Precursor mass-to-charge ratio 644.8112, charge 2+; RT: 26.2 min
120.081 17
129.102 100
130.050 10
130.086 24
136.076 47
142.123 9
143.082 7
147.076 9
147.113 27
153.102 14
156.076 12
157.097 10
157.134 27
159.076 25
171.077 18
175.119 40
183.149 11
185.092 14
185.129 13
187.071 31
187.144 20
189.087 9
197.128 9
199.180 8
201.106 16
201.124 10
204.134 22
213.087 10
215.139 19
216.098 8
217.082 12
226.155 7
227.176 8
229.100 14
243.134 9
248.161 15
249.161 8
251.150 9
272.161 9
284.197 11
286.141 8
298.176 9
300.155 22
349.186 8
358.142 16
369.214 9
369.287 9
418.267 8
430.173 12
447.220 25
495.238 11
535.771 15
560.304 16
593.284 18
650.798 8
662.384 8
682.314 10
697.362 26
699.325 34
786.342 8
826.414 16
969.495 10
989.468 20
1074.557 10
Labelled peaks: {"y1-H2O": 129.102, "Y immonium": 136.076, "b2": 187.071, "y1": 147.113, "y6": 697.362, "y4": 447.220, "a2": 159.076, "y1-NH3": 130.086, "y2": 204.134, "b3": 300.155, "y8": 989.468, "y5": 560.304, "int YEH": 430.173, "y8²⁺": 495.238, "a3": 272.161, "y6²⁺": 349.186}
Top candidate: DAIYEHINEGK (prob. 99%)
Formula: C56H85N15O20
Calculated mass: 1287.6095 Da
Error: -1.3 ppm
Explained intensity: 41%
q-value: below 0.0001
Observed mass: 1287.608 Da
Residues the ladder does not order: D1-A2, Y4-E5, N8-E9

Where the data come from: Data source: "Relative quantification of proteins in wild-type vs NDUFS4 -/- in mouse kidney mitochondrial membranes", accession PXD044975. The sample analysed here came from Mus musculus. Experimental condition: material: kidney mitochondrial membranes; genotype: Ndufs4 knockout (-/-); health: Leigh syndrome model; time: age 4-5 weeks. Digestion was done with trypsin. Which instrument and fragmentation? Q Exactive HF and HCD.